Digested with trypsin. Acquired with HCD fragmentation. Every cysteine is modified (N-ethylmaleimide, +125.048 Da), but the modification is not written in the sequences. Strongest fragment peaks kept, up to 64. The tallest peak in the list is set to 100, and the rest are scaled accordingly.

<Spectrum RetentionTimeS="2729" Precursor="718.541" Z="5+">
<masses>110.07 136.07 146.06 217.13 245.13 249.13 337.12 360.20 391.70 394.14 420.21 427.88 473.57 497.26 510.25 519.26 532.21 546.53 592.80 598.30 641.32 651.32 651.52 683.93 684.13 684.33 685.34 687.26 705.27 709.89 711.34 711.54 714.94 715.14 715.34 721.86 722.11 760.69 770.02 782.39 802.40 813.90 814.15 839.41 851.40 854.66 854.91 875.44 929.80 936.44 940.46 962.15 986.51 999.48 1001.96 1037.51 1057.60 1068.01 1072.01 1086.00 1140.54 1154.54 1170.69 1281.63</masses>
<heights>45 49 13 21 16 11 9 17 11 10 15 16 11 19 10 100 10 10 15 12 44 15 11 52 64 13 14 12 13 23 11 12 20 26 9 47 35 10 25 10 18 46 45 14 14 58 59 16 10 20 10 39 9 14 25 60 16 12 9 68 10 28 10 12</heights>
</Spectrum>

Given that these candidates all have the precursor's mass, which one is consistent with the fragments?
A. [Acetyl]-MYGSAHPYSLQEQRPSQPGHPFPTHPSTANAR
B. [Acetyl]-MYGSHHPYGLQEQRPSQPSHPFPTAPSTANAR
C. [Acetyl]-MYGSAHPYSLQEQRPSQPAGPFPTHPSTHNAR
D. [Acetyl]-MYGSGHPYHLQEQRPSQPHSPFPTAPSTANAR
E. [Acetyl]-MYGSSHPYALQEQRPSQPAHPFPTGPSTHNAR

[Acetyl]-MYGSSHPYALQEQRPSQPAHPFPTGPSTHNAR, choice E.

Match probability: 99%
Peaks accounted for: 110.07 -> H immonium; 136.07 -> Y immonium; 146.06 -> a1; 217.13 -> PF-CO internal; 245.13 -> PF internal; 249.13 -> y4++; 337.12 -> b2; 360.20 -> y3; 391.70 -> y7++; 394.14 -> b3; 420.21 -> y8++; 427.88 -> y12+++; 473.57 -> y13+++; 497.26 -> y4; 510.25 -> y10-H2O++; 519.26 -> y10++; 592.80 -> y11++; 598.30 -> y5; 641.32 -> y12++; 651.32 -> y30^5; 651.52 -> y30^5 isotope; 683.93 -> y31^5; 684.13 -> y31^5 isotope; 684.33 -> y31^5 2nd isotope; 685.34 -> y6; 687.26 -> b6-H2O; 705.27 -> b6; 714.94 -> precursor-H2O^5; 715.14 -> precursor-NH3^5; 715.34 -> precursor-NH3^5 isotope; 770.02 -> b20+++; 782.39 -> y7; 839.41 -> y8; 851.40 -> b22+++; 875.44 -> y24+++; 929.80 -> y25+++; 936.44 -> b25+++; 940.46 -> y9; 962.15 -> y26+++; 1001.96 -> b17++; 1037.51 -> y10; 1086.00 -> b19++; 1154.54 -> b20++; 1281.63 -> y12